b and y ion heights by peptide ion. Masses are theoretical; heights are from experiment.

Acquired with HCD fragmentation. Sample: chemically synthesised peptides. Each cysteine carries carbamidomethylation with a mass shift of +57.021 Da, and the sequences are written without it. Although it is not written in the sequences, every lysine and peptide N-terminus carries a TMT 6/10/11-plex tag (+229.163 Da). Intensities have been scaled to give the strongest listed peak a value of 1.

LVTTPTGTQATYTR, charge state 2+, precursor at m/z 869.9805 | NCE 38
175.119 [0.260] y1, 276.167 [0.050] y2
343.254 [1.000] b1, 439.230 [0.040] y3
442.323 [0.370] b2, 540.278 [0.030] y4
543.370 [0.180] b3, 611.315 [0.030] y5
644.418 [0.140] b4, 739.373 [0.010] y6
842.518 [0.020] b6, 897.442 [0.020] y8
899.540 [0.010] b7, 998.490 [0.010] y9
1000.588 [0.020] b8, 1095.543 [0.120] y10
1196.591 [0.030] y11, 1297.638 [0.050] y12
1396.707 [0.030] y13

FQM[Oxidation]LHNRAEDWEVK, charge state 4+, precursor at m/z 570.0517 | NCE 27
238.176 [0.118] y2 2+, 376.276 [1.000] y1
475.344 [0.941] y2, 496.580 [0.941] b10 3+
558.607 [0.294] b11 3+, 601.621 [0.882] b12 3+
604.387 [0.294] y3, 634.644 [0.118] b13 3+
686.853 [0.059] b9 2+, 688.362 [0.118] y9 2+
744.367 [0.353] b10 2+, 756.891 [0.118] y10 2+
790.466 [0.118] y4, 837.406 [0.235] b11 2+
901.928 [0.235] b12 2+

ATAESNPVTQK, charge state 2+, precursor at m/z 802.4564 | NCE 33
301.207 [0.420] b1, 376.276 [0.500] y1
402.255 [0.310] b2, 473.292 [0.260] b3
504.334 [0.390] y2, 602.335 [0.500] b4
605.382 [0.570] y3, 689.367 [0.290] b5
704.450 [0.080] y4, 801.503 [1.000] y5
803.410 [0.950] b6, 900.462 [0.090] b7
915.546 [0.220] y6, 999.531 [0.220] b8
1002.578 [0.350] y7, 1100.578 [0.160] b9
1131.621 [0.180] y8, 1202.658 [0.180] y9
1228.637 [0.100] b10, 1303.706 [0.220] y10

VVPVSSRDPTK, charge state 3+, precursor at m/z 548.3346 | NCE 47
287.692 [0.040] y3 2+, 329.239 [0.800] b1
345.205 [0.010] y4 2+, 376.276 [0.410] y1
428.307 [1.000] b2, 466.772 [0.020] y6 2+
477.323 [0.240] y2, 477.800 [0.060] b7 2+
525.360 [0.030] b3, 535.314 [0.100] b8 2+
559.822 [0.010] y8 2+, 574.376 [0.710] y3
608.348 [0.140] y9 2+, 624.428 [0.130] b4
657.883 [0.070] y10 2+, 689.403 [0.060] y4
711.460 [0.040] b5, 1019.568 [0.020] y7
1215.689 [0.060] y9, 1314.758 [0.020] y10

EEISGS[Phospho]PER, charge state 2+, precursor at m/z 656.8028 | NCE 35
175.119 [0.680] y1, 359.213 [0.150] b1
401.214 [1.000] y3, 488.255 [0.250] b2
601.339 [0.210] b3, 688.371 [0.190] b4
745.393 [0.100] b5, 1138.487 [0.050] b8

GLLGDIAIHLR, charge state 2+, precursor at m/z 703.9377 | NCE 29
175.119 [0.350] y1, 287.192 [0.050] b1
288.203 [0.060] y2, 400.276 [0.150] b2
425.262 [0.070] y3, 513.360 [0.120] b3
538.346 [0.040] y4, 560.340 [0.110] b9 2+
560.846 [0.040] y10 2+, 570.381 [0.040] b4
609.383 [0.050] y5, 616.882 [0.080] b10 2+
685.408 [1.000] b5, 722.467 [0.540] y6
798.492 [0.040] b6, 869.529 [0.040] b7
894.516 [0.090] y8, 982.613 [0.090] b8
1007.600 [0.080] y9, 1119.672 [0.030] b9
1120.684 [0.040] y10, 1232.756 [0.060] b10

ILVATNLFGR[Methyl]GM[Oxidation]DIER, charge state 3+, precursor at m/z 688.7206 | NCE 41
175.119 [1.000] y1, 304.162 [0.080] y2
343.254 [0.600] b1, 417.246 [0.820] y3
456.338 [0.540] b2, 532.273 [0.140] y4
555.407 [0.530] b3, 626.444 [0.380] b4
693.427 [0.030] b11 2+, 727.492 [0.230] b5
824.458 [0.030] b13 2+, 841.534 [0.350] b6
954.619 [0.110] b7, 1101.687 [0.030] b8